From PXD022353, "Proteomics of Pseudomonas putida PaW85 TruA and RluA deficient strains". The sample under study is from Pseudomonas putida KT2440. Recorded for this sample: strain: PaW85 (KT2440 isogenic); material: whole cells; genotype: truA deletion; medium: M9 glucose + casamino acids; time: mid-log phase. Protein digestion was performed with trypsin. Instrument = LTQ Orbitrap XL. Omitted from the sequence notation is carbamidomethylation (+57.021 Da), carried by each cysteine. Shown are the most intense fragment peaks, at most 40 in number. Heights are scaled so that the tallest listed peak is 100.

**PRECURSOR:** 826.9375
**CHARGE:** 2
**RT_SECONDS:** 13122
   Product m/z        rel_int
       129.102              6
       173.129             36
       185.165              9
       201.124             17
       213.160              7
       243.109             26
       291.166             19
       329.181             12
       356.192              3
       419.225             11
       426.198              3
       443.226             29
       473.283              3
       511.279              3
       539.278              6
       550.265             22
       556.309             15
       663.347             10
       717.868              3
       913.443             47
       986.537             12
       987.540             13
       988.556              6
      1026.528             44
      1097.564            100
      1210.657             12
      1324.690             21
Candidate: SLQNIALSYLMQSGK, probability 0.99
Mods: none
Formula: C72H121N19O23S
Monoisotopic mass: 1651.8603 Da
Share of listed intensity explained: 89%
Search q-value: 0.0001
Source protein: Aminopeptidase N (pepN, Q88LB8)
Residues: 693-707
Organism: Pseudomonas putida
Neutral mass: 1651.860 Da
Order not shown by the fragments: S1-L2, S8-Y9, S13-K15
Fragment assignments:
129.102: y1-H2O
173.129: a2
201.124: b2
243.109: int QN
291.166: y3
329.181: b3
356.192: int LQN
419.225: y4
426.198: b4-NH3
443.226: b4
539.278: b5-NH3
550.265: y5
556.309: b5
663.347: y6
717.868: y13-H2O²⁺
913.443: y8
1026.528: y9
1097.564: y10
1210.657: y11
1324.690: y12